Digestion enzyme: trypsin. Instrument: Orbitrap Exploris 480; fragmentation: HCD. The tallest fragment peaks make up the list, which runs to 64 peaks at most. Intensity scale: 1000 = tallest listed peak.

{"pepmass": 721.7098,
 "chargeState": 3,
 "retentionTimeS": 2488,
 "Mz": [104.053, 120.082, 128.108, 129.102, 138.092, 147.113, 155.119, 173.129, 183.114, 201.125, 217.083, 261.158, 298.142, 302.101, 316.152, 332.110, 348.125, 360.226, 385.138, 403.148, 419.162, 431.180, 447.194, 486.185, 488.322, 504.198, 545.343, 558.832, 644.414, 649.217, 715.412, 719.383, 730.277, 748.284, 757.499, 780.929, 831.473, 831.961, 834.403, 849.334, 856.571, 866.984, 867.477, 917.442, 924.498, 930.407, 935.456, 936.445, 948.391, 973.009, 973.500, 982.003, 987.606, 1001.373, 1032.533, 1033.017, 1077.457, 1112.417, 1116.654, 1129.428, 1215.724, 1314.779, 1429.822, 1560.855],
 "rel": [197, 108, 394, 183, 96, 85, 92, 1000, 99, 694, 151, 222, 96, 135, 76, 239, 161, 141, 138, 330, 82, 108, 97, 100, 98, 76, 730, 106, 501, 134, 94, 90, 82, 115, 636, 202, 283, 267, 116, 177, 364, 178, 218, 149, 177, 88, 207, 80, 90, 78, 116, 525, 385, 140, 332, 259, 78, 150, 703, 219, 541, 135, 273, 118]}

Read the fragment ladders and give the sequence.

The precursor at m/z 721.7098 with charge 3+ has a neutral mass of 2162.108 Da.

y series, C-terminal residue first, counted from water plus a proton (19.018):
y1 147.113: +128.095 = K
y2 261.158: +114.045 = N
y3 360.226: +99.068 = V
y4 488.322: +128.096 = K
y5 545.343: +57.021 = G
y6 644.414: +99.071 = V
y7 757.499: +113.085 = L/I
y8 856.571: +99.072 = V
y9 987.606: +131.035 = M
y10 1116.654: +129.048 = E
y11 1215.724: +99.070 = V
y12 1314.779: +99.055 = V
y13 1429.822: +115.043 = D
y14 1560.855: +131.033 = M
MH+ - last y ion: 602.26 = a stretch that the mass alone does not identify

Start at 1.007 (a proton) and follow the b series from the N-terminus:
b2 201.125: +200.118 = perhaps L/I + S, or T + V (order unknown)
b3 316.152: +115.027 = D
b4 431.180: +115.028 = D
b 849.334: +418.154 = a stretch that the mass alone does not identify
b 948.391: +99.057 = V

Across the two ladders, b 431.180 to the complement of y 1560.855: 172.09 = perhaps A + T (order unknown)

Together the steps give (200.118 Da)DD(172.09 Da)MDVVEMVLVGKVNK, with each open stretch written as its mass. L = Leu or Ile.

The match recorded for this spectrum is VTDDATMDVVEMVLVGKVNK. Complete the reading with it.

200.118 = VT (calculated 200.116)
172.09 = AT (calculated 172.085)
Peptide mass: 2162.096 Da (calculated).

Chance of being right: 99%
Peak annotations: 104.053 (M immonium), 129.102 (y1-H2O), 147.113 (y1), 173.129 (a2), 183.114 (b2-H2O), 201.125 (b2), 217.083 (int. TD), 261.158 (y2), 298.142 (b3-H2O), 302.101 (int. DDA), 316.152 (b3), 332.110 (int. TDD), 348.125 (int. TMD), 360.226 (y3), 403.148 (int. TDDA), 419.162 (int. DATM), 431.180 (b4), 447.194 (int. TMDV), 488.322 (y4), 545.343 (y5), 558.832 (y10 2+), 644.414 (y6), 715.412 (y13 2+), 757.499 (y7), 780.929 (y14 2+), 849.334 (b8), 856.571 (y8), 866.984 (y16 2+), 924.498 (y17 2+), 948.391 (b9), 973.009 (y18-H2O 2+), 973.500 (y18-NH3 2+), 982.003 (y18 2+), 987.606 (y9), 1032.533 (y19 2+), 1116.654 (y10), 1215.724 (y11), 1314.779 (y12), 1429.822 (y13), 1560.855 (y14)